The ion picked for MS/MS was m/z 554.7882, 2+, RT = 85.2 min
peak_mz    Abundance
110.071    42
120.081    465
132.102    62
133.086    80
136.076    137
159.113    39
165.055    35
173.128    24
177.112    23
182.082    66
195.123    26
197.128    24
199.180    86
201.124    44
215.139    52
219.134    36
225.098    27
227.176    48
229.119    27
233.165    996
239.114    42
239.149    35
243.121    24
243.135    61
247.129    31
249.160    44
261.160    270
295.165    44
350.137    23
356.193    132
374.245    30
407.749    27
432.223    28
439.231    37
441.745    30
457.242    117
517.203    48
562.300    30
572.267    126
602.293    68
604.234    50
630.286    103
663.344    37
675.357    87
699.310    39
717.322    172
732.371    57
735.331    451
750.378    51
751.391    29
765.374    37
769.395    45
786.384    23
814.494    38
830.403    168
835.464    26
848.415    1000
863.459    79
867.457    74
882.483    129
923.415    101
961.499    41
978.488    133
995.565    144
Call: FIIYDTHSL - very high
Molecular formula: C53H77N11O15 | Mass error: +1.6 ppm | Intensity explained: 68% | Bonds covered: 8 of 8 | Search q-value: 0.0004 | Organism: Homo sapiens | Order not fixed by the main ion series: none
Matched peaks: 848.415 -> y7 | 233.165 -> a2 | 120.081 -> Imm-F | 735.331 -> y6 | 261.160 -> b2 | 717.322 -> y6-H2O | 830.403 -> y7-H2O | 136.076 -> Imm-Y | 356.193 -> y3 | 572.267 -> y5 | 457.242 -> y4 | 199.180 -> II-CO internal | 132.102 -> y1 | 227.176 -> II internal | 517.203 -> YDTH internal | 201.124 -> y2-H2O | 110.071 -> Imm-H | 239.114 -> TH internal | 961.499 -> y8 | 439.231 -> y4-H2O | 219.134 -> y2 | 374.245 -> b3 | 225.098 -> HS internal

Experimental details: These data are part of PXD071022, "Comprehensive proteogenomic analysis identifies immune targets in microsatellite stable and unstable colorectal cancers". Sample species: Homo sapiens. The sample: material: primary tumor tissue (colon); clinical group: colorectal adenocarcinoma; extract: HLA class I peptides (W6/32 immunoprecipitation). Peptides analyzed as is, no protease digest. Source instrument: Orbitrap Ascend.